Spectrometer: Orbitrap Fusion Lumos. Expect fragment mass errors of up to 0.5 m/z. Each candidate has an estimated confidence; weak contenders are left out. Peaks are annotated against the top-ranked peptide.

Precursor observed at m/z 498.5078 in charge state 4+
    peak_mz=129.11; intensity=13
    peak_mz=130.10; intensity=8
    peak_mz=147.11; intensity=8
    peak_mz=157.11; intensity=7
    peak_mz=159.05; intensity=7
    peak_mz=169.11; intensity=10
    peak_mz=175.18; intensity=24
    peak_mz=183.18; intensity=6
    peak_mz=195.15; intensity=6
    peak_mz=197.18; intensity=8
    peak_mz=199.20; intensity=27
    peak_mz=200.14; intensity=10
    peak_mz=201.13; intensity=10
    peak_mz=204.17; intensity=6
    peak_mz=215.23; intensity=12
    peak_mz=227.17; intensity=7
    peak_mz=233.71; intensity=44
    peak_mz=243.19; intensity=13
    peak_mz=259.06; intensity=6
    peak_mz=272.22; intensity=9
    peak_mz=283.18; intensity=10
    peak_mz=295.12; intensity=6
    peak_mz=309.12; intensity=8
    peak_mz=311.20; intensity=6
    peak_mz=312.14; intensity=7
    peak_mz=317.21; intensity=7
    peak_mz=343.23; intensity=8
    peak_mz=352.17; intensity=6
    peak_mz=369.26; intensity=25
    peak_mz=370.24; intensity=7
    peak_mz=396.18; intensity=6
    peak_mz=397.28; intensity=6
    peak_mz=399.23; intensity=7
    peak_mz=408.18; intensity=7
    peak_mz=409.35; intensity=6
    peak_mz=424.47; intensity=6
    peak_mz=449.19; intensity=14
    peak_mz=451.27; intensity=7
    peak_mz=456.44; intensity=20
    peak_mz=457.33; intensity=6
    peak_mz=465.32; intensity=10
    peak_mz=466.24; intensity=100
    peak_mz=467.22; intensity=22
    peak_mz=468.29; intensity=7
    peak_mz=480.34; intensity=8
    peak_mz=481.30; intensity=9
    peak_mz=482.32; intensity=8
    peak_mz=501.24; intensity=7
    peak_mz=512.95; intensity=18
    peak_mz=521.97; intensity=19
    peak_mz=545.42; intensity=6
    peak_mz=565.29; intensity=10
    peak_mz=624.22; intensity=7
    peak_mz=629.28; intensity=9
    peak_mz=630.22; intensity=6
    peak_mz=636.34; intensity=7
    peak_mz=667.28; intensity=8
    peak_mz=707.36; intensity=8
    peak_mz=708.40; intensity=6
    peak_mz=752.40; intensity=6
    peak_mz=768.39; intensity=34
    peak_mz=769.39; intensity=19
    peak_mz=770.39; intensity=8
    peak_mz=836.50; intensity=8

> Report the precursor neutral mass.
1990.002 Da, found by subtracting 1.00728 from the m/z and multiplying the difference by 4.

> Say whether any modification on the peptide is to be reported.
Yes, list oxidation on M2.

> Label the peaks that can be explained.
175.18 (y1), 233.71 (y4²⁺), 259.06 (b2-H2O), 283.18 (y5²⁺), 312.14 (y2), 352.17 (y3-NH3), 369.26 (y3), 370.24 (y3 M+1), 449.19 (y13³⁺ or y4-NH3), 465.32 (b8²⁺), 466.24 (y4), 467.22 (y4 M+1), 501.24 (b4-H2O), 512.95 (b9-H2O²⁺), 521.97 (b9²⁺), 565.29 (y5), 629.28 (b5-H2O), 636.34 (y6), 707.36 (y7), 836.50 (y8)

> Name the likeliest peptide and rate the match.
1. EM(ox)NKQPANILEAAVPGHR (secure, 99%)

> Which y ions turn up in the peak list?
y1, y2, y3, y4, y5, y6, y7 and y8.

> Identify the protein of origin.
Sodium- and chloride-dependent glycine transporter 2 (Slc6a5, Q761V0), residues 8 to 25.